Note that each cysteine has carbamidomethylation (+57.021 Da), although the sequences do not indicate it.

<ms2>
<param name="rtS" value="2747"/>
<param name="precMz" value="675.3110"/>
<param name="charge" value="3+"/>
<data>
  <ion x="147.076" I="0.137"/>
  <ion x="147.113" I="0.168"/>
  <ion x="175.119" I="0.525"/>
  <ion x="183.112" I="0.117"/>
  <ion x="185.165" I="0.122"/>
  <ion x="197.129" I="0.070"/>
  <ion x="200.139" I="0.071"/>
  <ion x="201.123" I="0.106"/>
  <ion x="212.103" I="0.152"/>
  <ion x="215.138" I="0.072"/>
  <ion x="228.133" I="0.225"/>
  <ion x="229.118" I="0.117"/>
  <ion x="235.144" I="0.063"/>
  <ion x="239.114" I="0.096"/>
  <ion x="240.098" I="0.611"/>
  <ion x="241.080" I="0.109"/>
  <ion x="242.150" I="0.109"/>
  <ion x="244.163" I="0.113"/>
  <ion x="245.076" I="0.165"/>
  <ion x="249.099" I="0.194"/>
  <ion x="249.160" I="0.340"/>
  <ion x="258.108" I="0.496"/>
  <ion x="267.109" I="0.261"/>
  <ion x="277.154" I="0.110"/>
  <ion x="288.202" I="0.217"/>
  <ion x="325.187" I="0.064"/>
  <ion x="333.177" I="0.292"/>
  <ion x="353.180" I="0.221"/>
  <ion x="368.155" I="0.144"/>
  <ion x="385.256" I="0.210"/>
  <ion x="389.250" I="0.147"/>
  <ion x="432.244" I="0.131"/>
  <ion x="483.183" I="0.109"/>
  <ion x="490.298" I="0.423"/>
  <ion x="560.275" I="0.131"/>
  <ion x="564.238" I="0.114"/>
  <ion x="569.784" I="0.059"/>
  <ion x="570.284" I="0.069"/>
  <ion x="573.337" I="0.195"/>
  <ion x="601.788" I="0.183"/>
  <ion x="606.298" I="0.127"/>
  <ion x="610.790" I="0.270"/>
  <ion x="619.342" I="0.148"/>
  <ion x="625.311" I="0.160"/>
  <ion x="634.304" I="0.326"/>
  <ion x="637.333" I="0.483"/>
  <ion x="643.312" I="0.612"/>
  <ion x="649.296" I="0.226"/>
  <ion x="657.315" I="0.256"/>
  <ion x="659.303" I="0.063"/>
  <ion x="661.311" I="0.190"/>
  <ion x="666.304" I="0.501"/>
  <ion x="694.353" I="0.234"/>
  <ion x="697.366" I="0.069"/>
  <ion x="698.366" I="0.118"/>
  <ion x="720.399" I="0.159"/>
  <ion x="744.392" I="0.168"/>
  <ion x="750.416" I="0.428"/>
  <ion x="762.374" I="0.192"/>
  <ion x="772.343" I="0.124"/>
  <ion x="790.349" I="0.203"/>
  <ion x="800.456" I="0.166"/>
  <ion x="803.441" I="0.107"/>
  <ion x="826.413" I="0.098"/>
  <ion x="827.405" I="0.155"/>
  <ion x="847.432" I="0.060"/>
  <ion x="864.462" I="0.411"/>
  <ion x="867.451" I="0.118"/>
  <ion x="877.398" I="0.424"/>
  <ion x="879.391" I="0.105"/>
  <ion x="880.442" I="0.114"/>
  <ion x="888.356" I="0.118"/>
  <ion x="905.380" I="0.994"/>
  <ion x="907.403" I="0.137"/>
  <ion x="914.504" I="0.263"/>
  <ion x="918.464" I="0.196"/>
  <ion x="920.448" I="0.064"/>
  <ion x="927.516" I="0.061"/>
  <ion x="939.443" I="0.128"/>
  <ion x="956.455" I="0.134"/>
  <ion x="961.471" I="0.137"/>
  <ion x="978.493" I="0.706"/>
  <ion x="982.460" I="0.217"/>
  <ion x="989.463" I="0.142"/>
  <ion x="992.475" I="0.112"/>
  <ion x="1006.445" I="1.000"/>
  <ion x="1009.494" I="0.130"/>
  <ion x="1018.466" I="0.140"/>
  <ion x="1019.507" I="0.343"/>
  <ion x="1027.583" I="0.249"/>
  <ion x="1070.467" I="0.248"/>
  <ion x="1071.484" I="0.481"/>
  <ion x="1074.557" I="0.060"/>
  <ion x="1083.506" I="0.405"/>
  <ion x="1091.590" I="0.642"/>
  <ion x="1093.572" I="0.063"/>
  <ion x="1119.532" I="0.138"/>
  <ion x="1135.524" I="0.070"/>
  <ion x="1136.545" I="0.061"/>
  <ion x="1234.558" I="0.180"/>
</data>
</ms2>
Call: YVRDDLDEIDENDVGEK
Certainty: confident
Could also be: none close
Calculated mass: 2022.9018 Da
Precursor mass error: +4.6 ppm
Explained intensity: 25%
Bond coverage: 10 of 16
From protein: Cytochrome P450 (100113546, A0A7M6UVI7)
Residues the ladder does not order: Y1-D5, N12-D13, G15-E16
Ion assignments:
- b8, 1006.445
- y8, 905.380
- y6-H2O, 643.312
- b7, 877.398
- y3, 333.177
- b5, 649.296
- y7, 790.349
- b6, 762.374
- y6, 661.311
- b10, 1234.558
- y1, 147.113
- y9, 1018.466
- b9, 1119.532
- y4, 432.244
- b9++, 560.275
- y7-H2O, 772.343
- y8-NH3, 888.356
- a2, 235.144
Likely also present: EQLNNLM[Oxidation]TTLR (2+), giving y1 175.119, b2 258.108, y2 288.202, y3 389.250, y4 490.298, y5 637.333, y6 750.416, y7 864.462, y9 1091.590

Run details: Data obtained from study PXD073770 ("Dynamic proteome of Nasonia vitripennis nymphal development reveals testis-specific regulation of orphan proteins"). The sample is from Nasonia vitripennis. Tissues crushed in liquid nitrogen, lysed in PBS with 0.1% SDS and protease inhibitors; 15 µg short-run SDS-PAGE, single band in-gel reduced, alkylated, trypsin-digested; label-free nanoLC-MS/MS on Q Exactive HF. Digestion: trypsin. Mass spectrometer used: Q Exactive HF.